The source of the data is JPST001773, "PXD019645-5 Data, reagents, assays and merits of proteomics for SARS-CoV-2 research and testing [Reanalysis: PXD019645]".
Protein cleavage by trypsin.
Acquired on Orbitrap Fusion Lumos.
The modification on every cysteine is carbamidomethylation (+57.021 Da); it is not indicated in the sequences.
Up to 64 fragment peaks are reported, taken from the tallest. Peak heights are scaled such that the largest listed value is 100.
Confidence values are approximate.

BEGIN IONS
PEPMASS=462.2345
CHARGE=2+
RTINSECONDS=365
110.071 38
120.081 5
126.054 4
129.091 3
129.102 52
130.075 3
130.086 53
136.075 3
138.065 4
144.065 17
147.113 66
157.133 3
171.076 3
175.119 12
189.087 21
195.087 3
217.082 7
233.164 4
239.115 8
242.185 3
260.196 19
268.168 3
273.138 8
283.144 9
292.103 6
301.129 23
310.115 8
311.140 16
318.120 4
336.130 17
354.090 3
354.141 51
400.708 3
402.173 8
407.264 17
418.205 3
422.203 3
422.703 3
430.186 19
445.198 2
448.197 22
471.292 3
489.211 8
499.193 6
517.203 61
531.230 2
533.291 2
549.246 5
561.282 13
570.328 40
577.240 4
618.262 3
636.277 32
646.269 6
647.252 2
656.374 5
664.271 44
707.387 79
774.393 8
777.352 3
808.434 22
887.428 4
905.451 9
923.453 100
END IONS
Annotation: 147.113 is y1 +K, 260.196 is y2 +I, 407.264 is y3 +F, 570.328 is y4 +Y, 707.387 is y5 +H, 808.434 is y6 +T, 217.082 is b2 +DT, 354.141 is b3 +H, 517.203 is b4 +Y, 664.271 is b5 +F, 777.352 is b6 +I, 129.102 is y1-H2O, 130.086 is y1-NH3, 242.185 is y2-H2O, 336.130 is b3-H2O, 499.193 is b4-H2O, 189.087 is a2, 489.211 is a4, 636.277 is a5, 239.115 is int. TH, 283.144 is int. YF-CO, 301.129 is int. HY, 311.140 is int. YF, 448.197 is int. HYF, 549.246 is int. THYF, 561.282 is int. HYFI, 110.071 is Imm-H, 120.081 is Imm-F, 136.075 is Imm-Y
Candidate: DTHYFIK
Match confidence: 0.99
Runners-up: none
Elemental formula: C44H62N10O12
Calculated monoisotopic mass: 922.4549 Da
Precursor error: -0.5 ppm
Matched intensity: 73%
Bond coverage: 6 of 6
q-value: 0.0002